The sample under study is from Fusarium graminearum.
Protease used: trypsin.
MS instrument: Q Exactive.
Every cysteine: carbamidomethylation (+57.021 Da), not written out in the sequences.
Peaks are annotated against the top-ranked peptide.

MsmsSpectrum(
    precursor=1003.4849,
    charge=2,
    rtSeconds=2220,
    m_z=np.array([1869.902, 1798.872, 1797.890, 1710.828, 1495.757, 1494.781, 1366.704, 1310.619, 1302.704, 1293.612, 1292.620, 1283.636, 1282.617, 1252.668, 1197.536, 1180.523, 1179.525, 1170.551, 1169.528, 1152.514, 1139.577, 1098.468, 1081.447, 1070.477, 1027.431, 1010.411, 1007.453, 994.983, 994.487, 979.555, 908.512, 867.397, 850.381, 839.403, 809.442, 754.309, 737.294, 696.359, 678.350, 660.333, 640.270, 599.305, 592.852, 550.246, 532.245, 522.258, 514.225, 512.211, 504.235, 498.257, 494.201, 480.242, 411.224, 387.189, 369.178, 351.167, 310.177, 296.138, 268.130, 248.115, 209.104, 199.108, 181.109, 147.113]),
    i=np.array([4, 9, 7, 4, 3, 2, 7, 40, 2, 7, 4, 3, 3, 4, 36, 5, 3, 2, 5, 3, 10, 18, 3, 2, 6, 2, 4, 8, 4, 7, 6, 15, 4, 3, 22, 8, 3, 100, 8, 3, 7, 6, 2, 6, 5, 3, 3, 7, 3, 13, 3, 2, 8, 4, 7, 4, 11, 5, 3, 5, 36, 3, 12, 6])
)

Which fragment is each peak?
y1 = 147.113, y2 = 310.177, y3 = 411.224, y4 = 498.257, y5 = 599.305, y6 = 696.359, y7 = 809.442, y8 = 908.512, y9 = 979.555, y10 = 1139.577, y11 = 1252.668, y12 = 1366.704, y13 = 1494.781, y15 = 1710.828, y16 = 1797.890, b2 = 209.104, b3 = 296.138, b5 = 512.211, b6 = 640.270, b7 = 754.309, b8 = 867.397, b9 = 1027.431, b10 = 1098.468, b11 = 1197.536, b12 = 1310.619, y4-H2O = 480.242, y6-H2O = 678.350, b5-H2O = 494.201, b7-NH3 = 737.294, b8-NH3 = 850.381, b9-NH3 = 1010.411, b10-NH3 = 1081.447, b11-H2O = 1179.525, b12-H2O = 1292.620, a2 = 181.109, a8 = 839.403, a10 = 1070.477, a12 = 1282.617, prec-H2O^2 = 994.487, prec-NH3^2 = 994.983, internal PT = 199.108, internal PTST = 387.189

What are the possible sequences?
HASSEQNLCAVIPTSTYK
Match confidence: 99%
Alternative assignments: none found

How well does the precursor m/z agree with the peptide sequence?
Theory gives m/z 1003.4860; the error is then -1.1 ppm.

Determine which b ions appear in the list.
b2, b3, b5, b6, b7, b8, b9, b10, b11 and b12.